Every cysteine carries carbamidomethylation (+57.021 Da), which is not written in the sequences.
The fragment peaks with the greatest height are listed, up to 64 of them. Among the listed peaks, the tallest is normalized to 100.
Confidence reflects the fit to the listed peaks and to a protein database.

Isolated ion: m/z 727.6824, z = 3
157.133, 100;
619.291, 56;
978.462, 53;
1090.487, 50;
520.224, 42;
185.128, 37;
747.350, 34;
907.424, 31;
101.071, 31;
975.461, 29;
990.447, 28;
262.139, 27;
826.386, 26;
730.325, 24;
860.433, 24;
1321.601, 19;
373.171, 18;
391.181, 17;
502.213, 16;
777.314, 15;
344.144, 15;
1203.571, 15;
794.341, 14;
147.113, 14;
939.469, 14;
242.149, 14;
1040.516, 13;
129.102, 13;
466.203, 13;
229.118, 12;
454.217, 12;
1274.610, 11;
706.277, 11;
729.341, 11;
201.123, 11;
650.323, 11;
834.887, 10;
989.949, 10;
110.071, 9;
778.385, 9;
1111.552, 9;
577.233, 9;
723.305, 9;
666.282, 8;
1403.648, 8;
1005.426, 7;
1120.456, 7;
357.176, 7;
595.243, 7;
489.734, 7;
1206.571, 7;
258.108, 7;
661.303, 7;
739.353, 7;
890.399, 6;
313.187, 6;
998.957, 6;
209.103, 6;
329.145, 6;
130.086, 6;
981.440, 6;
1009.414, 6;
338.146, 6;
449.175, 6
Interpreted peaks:
| m/z | ion |
|---|---|
| 147.113 | y1 |
| 262.139 | y2 |
| 391.181 | y3 |
| 520.224 | y4 |
| 619.291 | y5 |
| 747.350 | y6 |
| 860.433 | y7 |
| 975.461 | y8 |
| 1090.487 | y9 |
| 1203.571 | y10 |
| 1274.610 | y11 |
| 1403.648 | y12 |
| 834.887 | y14(2+) |
| 998.957 | y17(2+) |
| 185.128 | b2 |
| 313.187 | b3 |
| 650.323 | b6 |
| 778.385 | b7 |
| 907.424 | b8 |
| 454.217 | b8(2+) |
| 978.462 | b9 |
| 489.734 | b9(2+) |
| 1206.571 | b11 |
| 1321.601 | b12 |
| 661.303 | b12(2+) |
| 129.102 | y1-H2O |
| 130.086 | y1-NH3 |
| 373.171 | y3-H2O |
| 502.213 | y4-H2O |
| 729.341 | y6-H2O |
| 730.325 | y6-NH3 |
| 989.949 | y17-H2O(2+) |
| 990.447 | y17-NH3(2+) |
| 890.399 | b8-NH3 |
| 157.133 | a2 |
| 201.123 | int LD-CO |
| 209.103 | int AH |
| 229.118 | int LD |
| 242.149 | int LQ |
| 258.108 | int QE |
| 329.145 | int QEA |
| 338.146 | int EAH |
| 344.144 | int LDD |
| 357.176 | int DLQ |
| 466.203 | int QEAH |
| 101.071 | immonium Q |
| 110.071 | immonium H |
Best candidate: ALQEAHQQ[Deamidated]ALDDLQVEEDK (prob. 98%)
Modified residues: deamidation on Q8; Formula: C91H145N25O37; Bonds covered: 16 of 18; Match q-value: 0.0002; Organism: Homo sapiens; Stretches of unproven order: A1-L2, E4-A5

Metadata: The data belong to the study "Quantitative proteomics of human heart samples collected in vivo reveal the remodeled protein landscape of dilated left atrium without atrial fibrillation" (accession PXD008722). Source species: Homo sapiens. Sample details: material: right atrium biopsy; clinical group: mitral valve regurgitation; fraction: 8. Peptides were generated by digestion with trypsin. Run on Q Exactive, fragmented with HCD.